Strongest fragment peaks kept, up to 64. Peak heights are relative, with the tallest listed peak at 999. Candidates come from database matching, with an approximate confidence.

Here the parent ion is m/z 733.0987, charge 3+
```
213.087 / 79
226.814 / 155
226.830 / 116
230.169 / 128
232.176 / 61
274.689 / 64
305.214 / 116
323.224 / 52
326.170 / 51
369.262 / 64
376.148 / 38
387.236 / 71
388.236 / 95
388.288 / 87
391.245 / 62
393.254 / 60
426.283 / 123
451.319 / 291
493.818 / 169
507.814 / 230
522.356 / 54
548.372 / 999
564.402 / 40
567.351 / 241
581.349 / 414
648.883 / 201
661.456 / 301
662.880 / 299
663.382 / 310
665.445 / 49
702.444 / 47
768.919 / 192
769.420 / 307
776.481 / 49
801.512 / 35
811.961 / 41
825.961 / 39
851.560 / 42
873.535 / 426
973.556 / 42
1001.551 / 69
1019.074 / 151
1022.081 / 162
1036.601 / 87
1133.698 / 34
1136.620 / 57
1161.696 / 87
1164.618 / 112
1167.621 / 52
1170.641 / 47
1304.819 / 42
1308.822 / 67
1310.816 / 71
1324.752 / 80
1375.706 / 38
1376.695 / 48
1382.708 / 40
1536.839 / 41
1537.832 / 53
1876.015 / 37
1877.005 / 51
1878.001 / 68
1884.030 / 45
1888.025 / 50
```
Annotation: {"y1 +K(tmtpro)": 451.319, "y2 +P": 548.372, "y2 2+": 274.689, "y3 +L": 661.456, "y4 +D": 776.481, "y5 +P": 873.535, "y6 +Y": 1036.601, "b1 2+ +(tmtpro)-K(tmtpro)": 369.262, "b2 +N": 851.560, "b2 2+": 426.283, "b3 2+ +Y": 507.814, "b4 +F": 1161.696, "b4 2+": 581.349, "b5 +Y": 1324.752, "b5 2+": 662.880, "b7 +PD": 1536.839, "b7 2+": 768.919, "a4": 1133.698, "int(PD)": 213.087, "int(PDL)": 326.170, "int(YPD)": 376.148, "cleaved tag": 305.214, "b5 2+ 13C": 663.382, "b7 2+ 13C": 769.420, "b7 13C": 1537.832}
Peptide: (tmtpro)-K(tmtpro)NYFYPDLPK(tmtpro)
ID confidence: secure
Chemical formula: C87[13C]21H164N16[15N]6O25
Intensity explained: 61%
Bonds covered: 9 of 9
Protein's organism: Bdellovibrio bacteriovorus

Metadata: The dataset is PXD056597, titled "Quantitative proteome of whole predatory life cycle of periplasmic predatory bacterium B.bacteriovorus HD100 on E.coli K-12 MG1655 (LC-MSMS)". Organism of origin: Bdellovibrio bacteriovorus HD100. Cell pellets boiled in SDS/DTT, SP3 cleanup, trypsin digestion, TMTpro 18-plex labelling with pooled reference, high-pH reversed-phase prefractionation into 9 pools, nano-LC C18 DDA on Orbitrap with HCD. Experimental condition: strain: HD100 and K-12 MG1655; material: cell pellet; genotype: wild type; medium: Ca/HEPES buffer. The proteins underwent trypsin digestion. Data were collected on Orbitrap Fusion Lumos.